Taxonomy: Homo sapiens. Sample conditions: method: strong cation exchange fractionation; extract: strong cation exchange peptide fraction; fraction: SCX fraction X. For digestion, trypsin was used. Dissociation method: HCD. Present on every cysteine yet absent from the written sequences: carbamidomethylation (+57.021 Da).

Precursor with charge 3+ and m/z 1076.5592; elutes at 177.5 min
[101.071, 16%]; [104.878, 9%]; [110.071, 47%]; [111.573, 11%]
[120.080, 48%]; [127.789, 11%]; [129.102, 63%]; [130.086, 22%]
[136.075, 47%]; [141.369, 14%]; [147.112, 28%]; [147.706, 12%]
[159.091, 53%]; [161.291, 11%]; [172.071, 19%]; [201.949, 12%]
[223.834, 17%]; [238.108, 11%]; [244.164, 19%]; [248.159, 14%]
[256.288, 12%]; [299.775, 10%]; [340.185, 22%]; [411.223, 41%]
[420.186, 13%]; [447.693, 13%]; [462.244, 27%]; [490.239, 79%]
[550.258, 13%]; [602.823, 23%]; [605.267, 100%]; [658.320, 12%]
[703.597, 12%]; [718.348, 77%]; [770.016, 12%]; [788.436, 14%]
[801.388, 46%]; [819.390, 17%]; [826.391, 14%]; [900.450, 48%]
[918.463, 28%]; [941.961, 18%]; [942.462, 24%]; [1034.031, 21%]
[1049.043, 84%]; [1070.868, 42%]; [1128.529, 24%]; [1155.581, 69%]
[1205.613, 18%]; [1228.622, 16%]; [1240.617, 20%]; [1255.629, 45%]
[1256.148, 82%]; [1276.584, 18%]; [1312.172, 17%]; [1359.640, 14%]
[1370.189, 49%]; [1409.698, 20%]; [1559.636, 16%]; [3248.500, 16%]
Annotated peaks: immonium Q 101.071 | immonium H 110.071 | immonium F 120.080 | y1-H2O 129.102 | y1-NH3 130.086 | immonium Y 136.075 | y1 147.112 | y2 248.159 | int PLE 340.185 | y3 411.223 | a4 462.244 | b4 490.239 | y10^2 602.823 | b5 605.267 | b6 718.348 | b7-H2O 801.388 | b7 819.390 | b8-H2O 900.450 | b8 918.463 | parent-NH3^3 1070.868 | y19^2 1155.581 | b11-NH3 1240.617 | y21^2 1255.629 | y22^2 1312.172
Shortlist: {"[Gln->pyro-Glu]-QQLHDITVPLEVFEYIDQGRNPQLYTK": "90%"}
Mods: cyclisation to pyroglutamate on the N-terminus
Theoretical neutral mass: 3226.6299 Da
Mass error: +8.0 ppm
Matched intensity: 57%
Species: Homo sapiens
Precursor neutral mass: 3226.656 Da
Stretches of unproven order: Q1-H4, P9-D17, Q18-L24